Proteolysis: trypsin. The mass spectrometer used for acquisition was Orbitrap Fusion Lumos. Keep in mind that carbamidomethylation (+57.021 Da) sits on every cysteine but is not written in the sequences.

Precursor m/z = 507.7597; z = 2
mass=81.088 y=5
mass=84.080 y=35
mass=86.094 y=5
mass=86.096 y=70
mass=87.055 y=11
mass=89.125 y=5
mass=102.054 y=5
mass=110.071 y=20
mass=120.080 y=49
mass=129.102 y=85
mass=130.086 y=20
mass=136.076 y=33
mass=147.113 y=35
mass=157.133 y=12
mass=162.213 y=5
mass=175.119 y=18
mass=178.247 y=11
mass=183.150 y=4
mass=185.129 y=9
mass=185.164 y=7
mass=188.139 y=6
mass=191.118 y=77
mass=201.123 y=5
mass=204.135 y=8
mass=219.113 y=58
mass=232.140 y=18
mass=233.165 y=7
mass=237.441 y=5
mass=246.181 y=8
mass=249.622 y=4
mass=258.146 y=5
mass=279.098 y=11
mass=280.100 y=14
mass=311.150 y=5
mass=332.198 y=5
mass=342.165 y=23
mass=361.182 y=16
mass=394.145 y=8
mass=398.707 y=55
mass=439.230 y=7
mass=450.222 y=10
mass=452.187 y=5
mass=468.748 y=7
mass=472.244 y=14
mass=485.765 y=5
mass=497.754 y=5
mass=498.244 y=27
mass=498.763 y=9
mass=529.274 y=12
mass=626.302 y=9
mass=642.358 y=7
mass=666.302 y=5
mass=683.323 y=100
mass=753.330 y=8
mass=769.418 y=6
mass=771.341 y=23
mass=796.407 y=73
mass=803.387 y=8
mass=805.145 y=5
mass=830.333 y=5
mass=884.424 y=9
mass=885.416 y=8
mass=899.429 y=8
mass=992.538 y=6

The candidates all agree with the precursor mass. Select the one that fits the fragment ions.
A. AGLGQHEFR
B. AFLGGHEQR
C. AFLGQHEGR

C, namely AFLGQHEGR.

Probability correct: 99%
Peak labels:
y1 175.12
y2 232.14
y3 361.18
y4 498.24
y4^2 249.62
y5 626.30
y6 683.32
y6^2 342.17
y7 796.41
y7^2 398.71
y8^2 472.24
b2 219.11
b3 332.20
y6-17 666.30
a2 191.12
int. GQHE 452.19
L/I immonium 86.10
E immonium 102.05
H immonium 110.07
F immonium 120.08